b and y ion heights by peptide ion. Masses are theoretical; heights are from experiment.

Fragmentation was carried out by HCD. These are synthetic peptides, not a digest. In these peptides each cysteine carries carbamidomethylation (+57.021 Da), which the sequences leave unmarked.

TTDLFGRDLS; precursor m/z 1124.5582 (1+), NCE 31
318.130  24 <b3>
431.214  11 <b4>
547.283  7 <y5>
578.282  5 <b5>
694.352  6 <y6>
791.405  13 <b7>
807.436  100 <y7>
906.432  44 <b8>
922.463  7 <y8>
1019.516  10 <b9>

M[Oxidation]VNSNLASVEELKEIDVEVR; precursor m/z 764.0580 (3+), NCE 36
175.119  33 <y1>
247.111  46 <b2>
274.187  84 <y2>
361.154  21 <b3>
403.230  15 <y3>
448.186  5 <b4>
494.277  7 <y8²⁺>
502.298  100 <y4>
550.819  6 <y9²⁺>
562.229  3 <b5>
615.340  4 <y10²⁺>
617.325  44 <y5>
675.313  5 <b6>
679.862  10 <y11²⁺>
729.396  7 <y12²⁺>
730.409  49 <y6>
772.912  17 <y13²⁺>
808.430  20 <y14²⁺>
837.424  1 <b15²⁺>
859.452  89 <y7>
864.973  10 <y15²⁺>
921.994  5 <y16²⁺>
965.510  4 <y17²⁺>
987.547  65 <y8>
1022.531  5 <y18²⁺>
1100.631  34 <y9>
1229.674  32 <y10>
1358.716  43 <y11>
1457.785  15 <y12>
1544.817  27 <y13>
1615.854  17 <y14>
1728.938  3 <y15>

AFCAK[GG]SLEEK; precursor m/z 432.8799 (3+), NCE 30
147.113  36 <y1>
219.113  31 <b2>
276.155  45 <y2>
379.143  19 <b3>
405.198  25 <y3>
424.230  10 <y6²⁺>
459.748  8 <y7²⁺>
518.282  21 <y4>
539.763  28 <y8²⁺>
605.314  100 <y5>
613.298  10 <y9²⁺>
847.452  23 <y6>
918.489  23 <y7>
1021.477  4 <b8>

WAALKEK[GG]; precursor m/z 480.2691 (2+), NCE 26
258.124  38 <b2>
261.156  7 <y1>
329.161  13 <b3>
387.229  10 <y6²⁺>
390.198  8 <y2>
518.293  18 <y3>
631.377  25 <y4>
699.382  2 <b6>
702.414  100 <y5>
773.452  76 <y6>

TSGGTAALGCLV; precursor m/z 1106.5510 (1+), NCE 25
391.201  13 <y3>
475.215  21 <b6>
546.252  68 <b7>
561.307  66 <y5>
632.344  73 <y6>
659.336  100 <b8>
703.381  25 <y7>
716.357  31 <b9>
876.388  70 <b10>
918.471  31 <y10>
989.472  68 <b11>

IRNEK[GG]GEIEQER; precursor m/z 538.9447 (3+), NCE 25
175.119  6 <y1>
270.192  6 <b2>
281.135  2 <y4²⁺>
304.162  6 <y2>
337.677  13 <y5²⁺>
378.212  43 <b5²⁺>
384.235  4 <b3>
402.198  2 <y6²⁺>
406.722  14 <b6²⁺>
430.709  2 <y7²⁺>
432.220  29 <y3>
471.244  61 <b7²⁺>
513.278  19 <b4>
527.786  50 <b8²⁺>
551.778  13 <y8²⁺>
561.263  100 <y4>
592.307  13 <b9²⁺>
616.299  1 <y9²⁺>
656.336  4 <b10²⁺>
673.321  3 <y10²⁺>
674.347  75 <y5>
720.857  3 <b11²⁺>
751.371  15 <y11²⁺>
755.416  11 <b5>
803.389  16 <y6>
812.437  6 <b6>
860.411  48 <y7>
941.480  19 <b7>
1054.564  2 <b8>

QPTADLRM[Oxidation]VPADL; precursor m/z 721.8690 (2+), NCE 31
132.102  12 <y1>
247.129  29 <y2>
318.166  8 <y3>
415.219  100 <y4>
514.287  5 <y5>
656.322  14 <b12²⁺>
657.840  4 <y12²⁺>
817.424  12 <y7>
930.508  18 <y8>
1028.519  9 <b9>
1045.535  12 <y9>
1116.572  9 <y10>
1217.620  13 <y11>

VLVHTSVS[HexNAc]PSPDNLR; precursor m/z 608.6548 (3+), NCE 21
307.666  32 <y5²⁺>
399.709  89 <y7²⁺>
402.246  7 <y3>
449.287  8 <b4>
513.777  6 <b8²⁺>
550.335  9 <b5>
614.326  72 <y5>
637.367  8 <b6>
736.435  32 <b7>
798.410  100 <y7>
806.402  11 <y13²⁺>
862.944  6 <y14²⁺>
1026.547  19 <b8>

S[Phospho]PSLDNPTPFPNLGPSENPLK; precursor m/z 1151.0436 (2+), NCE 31
147.113  5 <y1>
265.058  9 <b2>
352.090  6 <b3>
357.250  23 <y3>
465.174  2 <b4>
471.293  12 <y4>
580.201  5 <b5>
583.314  7 <y11²⁺>
600.335  3 <y5>
687.367  2 <y6>
694.244  10 <b6>
705.375  11 <y13²⁺>
755.899  4 <y14²⁺>
784.420  26 <y7>
804.425  12 <y15²⁺>
841.441  50 <y8>
861.446  6 <y16²⁺>
892.345  4 <b8>
954.525  16 <y9>
975.502  2 <y18²⁺>
1067.544  2 <y20²⁺>
1068.568  5 <y10>
1136.466  2 <b10>
1165.621  100 <y11>
1312.690  8 <y12>
1409.742  88 <y13>
1510.790  9 <y14>
1607.843  32 <y15>
1721.886  3 <y16>
1836.913  3 <y17>

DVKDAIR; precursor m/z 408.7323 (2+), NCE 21
175.119  5 <y1>
215.103  11 <b2>
288.203  1 <y2>
301.685  71 <y5²⁺>
343.198  1 <b3>
351.219  100 <y6²⁺>
359.240  9 <y3>
458.225  3 <b4>
474.267  42 <y4>
529.262  1 <b5>
602.362  43 <y5>
642.346  2 <b6>

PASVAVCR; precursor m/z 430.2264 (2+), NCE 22
169.097  37 <b2>
175.119  5 <y1>
256.129  17 <b3>
335.150  5 <y2>
355.198  24 <b4>
426.235  6 <b5>
434.218  13 <y3>
505.255  100 <y4>
525.303  1 <b6>
604.324  16 <y5>
691.356  87 <y6>
762.393  40 <y7>

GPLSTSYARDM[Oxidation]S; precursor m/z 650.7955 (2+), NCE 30
106.050  2 <y1>
155.081  100 <b2>
253.085  27 <y2>
268.166  39 <b3>
355.198  18 <b4>
368.112  3 <y3>
423.177  2 <y7²⁺>
456.245  6 <b5>
524.213  14 <y4>
543.277  3 <b6>
595.250  18 <y5>
622.285  9 <y11²⁺>
758.314  28 <y6>
845.346  62 <y7>
946.393  58 <y8>
1033.426  87 <y9>
1146.510  21 <y10>